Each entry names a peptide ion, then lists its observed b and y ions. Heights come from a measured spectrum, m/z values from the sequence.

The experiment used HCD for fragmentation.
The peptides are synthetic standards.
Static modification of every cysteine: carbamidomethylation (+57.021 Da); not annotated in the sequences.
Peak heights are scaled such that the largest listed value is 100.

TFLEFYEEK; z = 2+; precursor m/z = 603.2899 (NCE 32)
147.113   25 "y1"
249.123   100 "b2"
276.155   29 "y2"
362.207   12 "b3"
405.198   15 "y3"
491.250   6 "b4"
568.261   25 "y4"
715.330   65 "y5"
844.372   57 "y6"
957.456   68 "y7"
1104.525   6 "y8"

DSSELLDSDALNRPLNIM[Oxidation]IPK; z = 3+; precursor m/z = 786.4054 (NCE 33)
147.113   17 "y1"
203.066   17 "b2"
244.166   100 "y2"
290.098   3 "b3"
357.250   9 "y3"
419.141   26 "b4"
532.225   16 "b5"
549.329   3 "y9++"
606.350   3 "y10++"
645.309   3 "b6"
662.892   4 "y11++"
698.411   15 "y12++"
755.924   8 "y13++"
799.440   28 "y14++"
844.496   5 "y7"
856.954   53 "y15++"
913.496   53 "y16++"
941.549   6 "y8"
970.038   23 "y17++"
1034.559   8 "y18++"

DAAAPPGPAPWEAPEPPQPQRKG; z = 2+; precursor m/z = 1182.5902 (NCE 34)
187.071   7 "b2"
258.108   17 "b3"
329.146   6 "b4"
360.235   1 "y3"
426.198   2 "b5"
580.273   1 "b7"
585.347   8 "y5"
677.325   1 "b8"
713.405   1 "y6"
748.362   1 "b9"
808.913   5 "y14++"
810.458   2 "y7"
892.958   3 "y16++"
907.511   33 "y8"
921.468   5 "y17++"
969.995   16 "y18++"
1018.521   100 "y19++"
1036.553   1 "y9"
1054.040   2 "y20++"
1133.606   12 "y10"
1204.643   7 "y11"
1333.686   2 "y12"
1616.818   1 "y14"

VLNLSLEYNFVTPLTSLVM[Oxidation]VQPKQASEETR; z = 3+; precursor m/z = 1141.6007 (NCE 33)
175.119   33 "y1"
213.160   37 "b2"
276.167   18 "y2"
327.203   100 "b3"
405.209   13 "y3"
440.287   12 "b4"
527.319   14 "b5"
534.252   8 "y4"
621.284   7 "y5"
640.403   7 "b6"
692.321   18 "y6"
769.445   6 "b7"
820.380   20 "y7"
910.465   14 "y16++"
948.474   10 "y8"
1015.533   49 "y18++"
1045.527   84 "y9"
1046.552   43 "b9"
1066.057   28 "y19++"
1115.591   11 "y20++"
1173.586   34 "y10"
1189.125   10 "y21++"
1246.147   11 "y22++"
1272.654   13 "y11"
1419.690   24 "y12"
1518.758   12 "y13"

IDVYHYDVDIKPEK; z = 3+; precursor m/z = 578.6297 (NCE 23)
147.113   5 "y1"
187.108   1 "y3++"
229.118   28 "b2"
251.155   1 "y4++"
307.697   43 "y5++"
328.187   9 "b3"
365.211   5 "y6++"
373.208   12 "y3"
414.745   29 "y7++"
453.703   5 "b7++"
491.250   1 "b4"
501.303   7 "y4"
503.237   2 "b8++"
553.790   10 "y9++"
560.751   6 "b9++"
614.387   8 "y5"
617.293   1 "b10++"
622.320   27 "y10++"
628.309   4 "b5"
703.851   49 "y11++"
729.414   9 "y6"
753.385   83 "y12++"
791.372   1 "b6"
794.388   11 "b13++"
810.899   100 "y13++"
828.483   2 "y7"
906.399   16 "b7"
943.509   2 "y8"
1005.468   3 "b8"
1106.573   3 "y9"
1120.495   21 "b9"
1233.579   4 "b10"

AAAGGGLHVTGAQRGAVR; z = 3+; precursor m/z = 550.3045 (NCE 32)
143.081   32 "b2"
175.119   6 "y1"
214.119   5 "b3"
271.140   2 "b4"
328.162   1 "b5"
385.183   1 "b6"
402.246   2 "y4"
407.736   2 "y8++"
458.260   14 "y9++"
498.267   3 "b7"
507.794   20 "y10++"
576.323   39 "y11++"
632.865   9 "y12++"
635.326   1 "b8"
661.376   15 "y13++"
689.887   30 "y14++"
718.397   87 "y15++"
753.916   100 "y16++"
789.435   10 "y17++"

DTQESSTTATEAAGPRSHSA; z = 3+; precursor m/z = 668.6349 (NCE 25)
177.087   4 "y2"
217.082   14 "b2"
314.146   1 "y3"
345.140   13 "b3"
356.180   2 "y7++"
401.178   1 "y4"
427.217   2 "y9++"
474.183   19 "b4"
491.739   2 "y10++"
542.263   10 "y11++"
561.215   5 "b5"
577.781   14 "y12++"
628.305   23 "y13++"
654.332   6 "y6"
678.829   32 "y14++"
711.353   14 "y7"
722.345   48 "y15++"
765.861   100 "y16++"
782.390   9 "y8"
830.382   82 "y17++"
853.427   8 "y9"
894.411   23 "y18++"
982.470   3 "y10"
1083.518   5 "y11"
1154.555   2 "y12"
1255.603   1 "y13"

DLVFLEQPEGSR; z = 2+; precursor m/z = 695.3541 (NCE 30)
175.119   11 "y1"
229.118   100 "b2"
262.151   5 "y2"
319.172   13 "y3"
328.187   70 "b3"
448.215   3 "y4"
458.230   3 "y8++"
475.255   21 "b4"
531.764   7 "y9++"
545.268   74 "y5"
581.299   3 "y10++"
588.339   7 "b5"
673.326   41 "y6"
717.382   4 "b6"
802.369   80 "y7"
915.453   66 "y8"
1062.521   87 "y9"
1161.590   12 "y10"

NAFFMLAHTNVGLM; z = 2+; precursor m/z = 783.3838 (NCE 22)
150.058   45 "y1"
186.087   22 "b2"
263.142   32 "y2"
320.164   31 "y3"
333.156   57 "b3"
419.232   13 "y4"
480.224   20 "b4"
574.271   26 "b10++"
611.265   9 "b5"
617.310   3 "y11++"
623.805   30 "b11++"
652.316   100 "b12++"
690.844   6 "y12++"
708.858   37 "b13++"
724.349   12 "b6"
771.382   13 "y7"
795.386   3 "b7"
842.419   23 "y8"
932.445   7 "b8"
955.503   21 "y9"
1033.492   6 "b9"
1086.543   30 "y10"
1147.535   25 "b10"
1233.612   37 "y11"
1246.604   67 "b11"
1303.625   73 "b12"
1380.680   12 "y12"
1416.709   12 "b13"

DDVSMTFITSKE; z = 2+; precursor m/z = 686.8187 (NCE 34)
148.060   31 "y1"
231.061   100 "b2"
276.155   43 "y2"
330.130   36 "b3"
363.187   41 "y3"
413.221   1 "y7++"
417.162   25 "b4"
464.235   81 "y4"
548.202   2 "b5"
577.319   29 "y5"
649.250   4 "b6"
724.388   24 "y6"
796.318   2 "b7"
825.435   35 "y7"
956.476   19 "y8"
1043.508   52 "y9"
1142.576   4 "y10"

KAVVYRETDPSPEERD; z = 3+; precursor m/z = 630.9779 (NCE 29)
134.045   1 "y1"
200.139   10 "b2"
290.146   4 "y2"
299.208   8 "b3"
323.146   13 "y5++"
359.224   1 "b6++"
366.662   1 "y6++"
398.276   5 "b4"
415.188   16 "y7++"
419.188   14 "y3"
423.745   1 "b7++"
472.701   1 "y8++"
474.269   2 "b8++"
531.783   82 "b9++"
548.231   2 "y4"
580.309   2 "b10++"
623.825   12 "b11++"
645.284   30 "y5"
665.797   3 "y11++"
732.316   7 "y6"
736.873   4 "b13++"
747.329   22 "y12++"
796.863   42 "y13++"
801.394   2 "b14++"
829.369   100 "y7"
846.397   78 "y14++"
881.916   99 "y15++"
944.396   2 "y8"
947.531   1 "b8"
1062.558   8 "b9"
1174.486   1 "y10"
1246.643   1 "b11"